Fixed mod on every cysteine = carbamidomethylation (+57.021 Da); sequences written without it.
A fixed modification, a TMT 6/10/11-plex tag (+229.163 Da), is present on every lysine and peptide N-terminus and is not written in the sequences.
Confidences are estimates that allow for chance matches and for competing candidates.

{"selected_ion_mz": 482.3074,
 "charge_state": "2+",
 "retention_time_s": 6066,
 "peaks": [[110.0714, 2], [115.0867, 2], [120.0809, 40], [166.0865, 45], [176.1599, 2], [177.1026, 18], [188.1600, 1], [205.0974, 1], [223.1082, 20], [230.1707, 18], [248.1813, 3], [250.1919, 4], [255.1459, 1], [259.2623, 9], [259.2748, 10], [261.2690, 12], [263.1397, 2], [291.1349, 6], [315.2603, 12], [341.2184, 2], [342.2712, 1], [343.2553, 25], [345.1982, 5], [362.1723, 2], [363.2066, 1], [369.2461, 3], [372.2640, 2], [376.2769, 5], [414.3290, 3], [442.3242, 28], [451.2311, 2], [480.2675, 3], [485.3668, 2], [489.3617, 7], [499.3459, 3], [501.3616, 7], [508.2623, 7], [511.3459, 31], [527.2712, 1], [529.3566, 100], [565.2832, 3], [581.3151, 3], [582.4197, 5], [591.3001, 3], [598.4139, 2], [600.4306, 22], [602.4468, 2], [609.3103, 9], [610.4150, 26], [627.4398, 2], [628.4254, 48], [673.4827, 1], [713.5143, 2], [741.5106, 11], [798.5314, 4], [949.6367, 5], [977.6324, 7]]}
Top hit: IVSVLGF, probability 0.99
Chemical formula: C44[13C]4H79N8[15N]O11
Calculated monoisotopic mass: 962.6004 Da
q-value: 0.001
Order taken from the database: none
Peak identities: {"120.0809": "imm F", "166.0865": "y(1)+", "205.0974": "y(2)-H2O+", "223.1082": "y(2)+", "230.1707": "tag ion", "315.2603": "a(1)+", "343.2553": "b(1)+", "414.3290": "a(2)+", "442.3242": "b(2)+", "501.3616": "a(3)+", "511.3459": "b(3)-H2O+", "529.3566": "b(3)+", "600.4306": "a(4)+", "610.4150": "b(4)-H2O+", "628.4254": "b(4)+", "713.5143": "a(5)+", "741.5106": "b(5)+", "798.5314": "b(6)+"}

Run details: The specimen is from Bacillus subtilis PY79. Recorded for this sample: strain: PY79; material: mature spores; extract: high pH reversed-phase peptide fraction; fraction: 7. Cleaved with trypsin. MS instrument: Orbitrap Fusion.